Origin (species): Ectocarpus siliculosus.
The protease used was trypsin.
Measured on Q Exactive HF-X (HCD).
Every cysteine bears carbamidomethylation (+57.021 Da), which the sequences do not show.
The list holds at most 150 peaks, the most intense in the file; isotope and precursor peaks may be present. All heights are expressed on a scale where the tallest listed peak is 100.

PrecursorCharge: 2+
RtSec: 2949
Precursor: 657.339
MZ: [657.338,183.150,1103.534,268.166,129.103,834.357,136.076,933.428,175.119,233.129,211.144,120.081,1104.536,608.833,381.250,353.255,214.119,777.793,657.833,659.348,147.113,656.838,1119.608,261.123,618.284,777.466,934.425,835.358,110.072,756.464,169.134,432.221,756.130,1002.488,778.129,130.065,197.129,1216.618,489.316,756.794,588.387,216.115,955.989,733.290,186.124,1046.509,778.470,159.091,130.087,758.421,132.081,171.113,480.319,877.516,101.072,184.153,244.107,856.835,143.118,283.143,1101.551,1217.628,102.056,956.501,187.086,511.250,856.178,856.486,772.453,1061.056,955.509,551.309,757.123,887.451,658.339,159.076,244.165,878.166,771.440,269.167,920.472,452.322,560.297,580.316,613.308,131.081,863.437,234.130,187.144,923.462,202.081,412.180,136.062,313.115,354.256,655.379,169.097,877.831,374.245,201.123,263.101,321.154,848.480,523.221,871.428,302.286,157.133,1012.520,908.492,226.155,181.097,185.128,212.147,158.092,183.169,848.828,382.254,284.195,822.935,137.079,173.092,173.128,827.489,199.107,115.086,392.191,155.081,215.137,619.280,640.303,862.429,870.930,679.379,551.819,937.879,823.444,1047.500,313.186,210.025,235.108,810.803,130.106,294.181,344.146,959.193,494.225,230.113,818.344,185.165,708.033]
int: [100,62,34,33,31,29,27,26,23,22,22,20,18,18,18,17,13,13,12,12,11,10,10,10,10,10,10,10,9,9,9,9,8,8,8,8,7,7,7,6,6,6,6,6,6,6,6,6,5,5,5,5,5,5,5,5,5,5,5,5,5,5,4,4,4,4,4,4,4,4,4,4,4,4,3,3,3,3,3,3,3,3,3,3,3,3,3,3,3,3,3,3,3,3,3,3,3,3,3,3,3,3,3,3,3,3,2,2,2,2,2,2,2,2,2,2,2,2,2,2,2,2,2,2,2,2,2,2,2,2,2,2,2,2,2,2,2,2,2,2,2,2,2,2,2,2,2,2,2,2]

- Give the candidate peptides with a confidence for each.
  PLGLVTDADQER, probability 0.99

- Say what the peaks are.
  657.338,prec++
183.150,a(2)
1103.534,y(10)
268.166,b(3)
834.357,y(7)
933.428,y(8)
175.119,y(1)
211.144,b(2)
1104.536,y(10) M+1
381.250,b(4)
353.255,a(4)
618.284,y(5)
934.425,y(8) M+1
835.358,y(7) M+1
432.221,y(3)
1216.618,y(11)
1046.509,y(9)
480.319,b(5)
101.072,imm. Q
184.153,a(2) M+1
1217.628,y(11) M+1
102.056,imm. E
269.167,b(3) M+1
452.322,a(5)
354.256,a(4) M+1
212.147,b(2) M+1
158.092,y(1)-NH3
382.254,b(4) M+1
284.195,internal LGL

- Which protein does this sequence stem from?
  Light harvesting complex protein (LHCP6, D7FNP8), residues 18 to 29.

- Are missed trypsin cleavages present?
  It has none.

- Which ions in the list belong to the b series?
  b2, b3, b4 and b5.

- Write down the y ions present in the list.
  y1, y3, y5, y7, y8, y9, y10 and y11.